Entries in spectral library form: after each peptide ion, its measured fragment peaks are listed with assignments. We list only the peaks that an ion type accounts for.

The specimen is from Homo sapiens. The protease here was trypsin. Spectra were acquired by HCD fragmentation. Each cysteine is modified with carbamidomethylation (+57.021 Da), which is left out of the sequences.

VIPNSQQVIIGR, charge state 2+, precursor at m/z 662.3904
-----
175.119 22 <y1>
184.108 9 <PN-CO internal>
185.165 46 <a2>
212.103 40 <PN internal>
213.160 11 <b2>
232.140 28 <y2>
299.134 17 <PNS internal>
345.224 18 <y3>
458.308 29 <y4>
547.309 11 <y10-H2O^2>
547.801 16 <y10-NH3^2>
555.251 12 <PNSQQ internal>
556.314 45 <y10^2>
557.377 29 <y5>
654.319 10 <PNSQQV internal>
685.435 37 <y6>
813.493 25 <y7>
900.525 74 <y8>
997.533 7 <y9-NH3>
1014.568 56 <y9>
1111.622 100 <y10>
-----
Chance of being right: 0.99

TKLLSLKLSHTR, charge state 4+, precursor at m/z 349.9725
-----
110.073 11 <imm(H)>
173.130 28 <LS-CO internal>
175.121 17 <y1>
199.182 45 <LL-CO internal>
201.125 9 <LS internal>
207.118 12 <y3^2>
212.141 10 <b2-H2O>
227.177 13 <LL internal>
230.152 15 <b2>
242.188 11 <KL internal>
276.169 38 <y2>
307.178 16 <y5^2>
325.226 11 <b3-H2O>
343.237 11 <b3>
345.471 19 <precursor-H2O^4>
345.722 28 <precursor-H2O^4 M+1>
362.713 16 <y6-NH3^2>
371.225 48 <y6^2>
389.915 11 <y10^3>
413.228 23 <y3>
427.768 17 <y7^2>
432.613 9 <y11^3>
432.948 10 <y11^3 M+1>
442.306 12 <KLLS internal>
462.279 20 <y8-H2O^2>
471.284 84 <y8^2>
482.250 15 <y4-H2O>
500.262 94 <y4>
518.822 17 <y9-H2O^2>
527.827 47 <y9^2>
584.370 10 <y10^2>
584.871 12 <y10^2 M+1>
595.337 13 <y5-H2O>
613.347 100 <y5>
741.441 35 <y6>
-----
Chance of being right: 0.99